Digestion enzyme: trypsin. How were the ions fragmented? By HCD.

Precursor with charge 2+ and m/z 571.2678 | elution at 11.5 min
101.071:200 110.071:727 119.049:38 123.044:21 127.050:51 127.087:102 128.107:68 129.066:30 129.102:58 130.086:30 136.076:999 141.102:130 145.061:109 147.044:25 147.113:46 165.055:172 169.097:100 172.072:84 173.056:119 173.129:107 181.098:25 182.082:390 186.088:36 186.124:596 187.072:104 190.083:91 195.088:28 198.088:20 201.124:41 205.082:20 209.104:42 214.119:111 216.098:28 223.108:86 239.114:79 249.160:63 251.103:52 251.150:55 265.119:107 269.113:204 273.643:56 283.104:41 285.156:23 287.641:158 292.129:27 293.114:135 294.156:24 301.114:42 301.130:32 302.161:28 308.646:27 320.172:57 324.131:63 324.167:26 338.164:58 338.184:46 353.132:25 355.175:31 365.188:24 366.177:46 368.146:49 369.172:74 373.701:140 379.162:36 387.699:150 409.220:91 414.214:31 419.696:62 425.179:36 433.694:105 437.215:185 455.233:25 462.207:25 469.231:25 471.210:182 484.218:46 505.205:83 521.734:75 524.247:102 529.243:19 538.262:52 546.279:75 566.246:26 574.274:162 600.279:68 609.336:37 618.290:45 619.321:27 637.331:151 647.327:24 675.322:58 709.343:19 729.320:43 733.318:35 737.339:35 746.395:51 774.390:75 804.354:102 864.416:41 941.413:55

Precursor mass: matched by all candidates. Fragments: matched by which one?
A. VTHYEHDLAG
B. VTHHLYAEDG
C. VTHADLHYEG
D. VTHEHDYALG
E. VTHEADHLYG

C fits best. How many b and y ions does each candidate match? 6 for A, 6 for B, 17 for C, 8 for D and 9 for E.

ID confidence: very strong, 99%
Marked peaks: {"y2": 205.082, "y3": 368.146, "y4": 505.205, "y5": 618.290, "y6": 733.318, "y7": 804.354, "y8": 941.413, "y8++": 471.210, "y9++": 521.734, "b2": 201.124, "b3": 338.184, "b4": 409.220, "b5": 524.247, "b6": 637.331, "b7": 774.390, "b7++": 387.699, "b8++": 469.231, "y2-H2O": 187.072, "y5-H2O": 600.279, "y8-H2O++": 462.207, "b3-H2O": 320.172, "b6-H2O": 619.321, "a2": 173.129, "a6": 609.336, "a7": 746.395, "int HAD": 324.131, "int DLH": 366.177, "int LHY": 414.214, "int THAD": 425.179, "int HADL": 437.215, "int DLHY": 529.243, "imm H": 110.071, "imm Y": 136.076}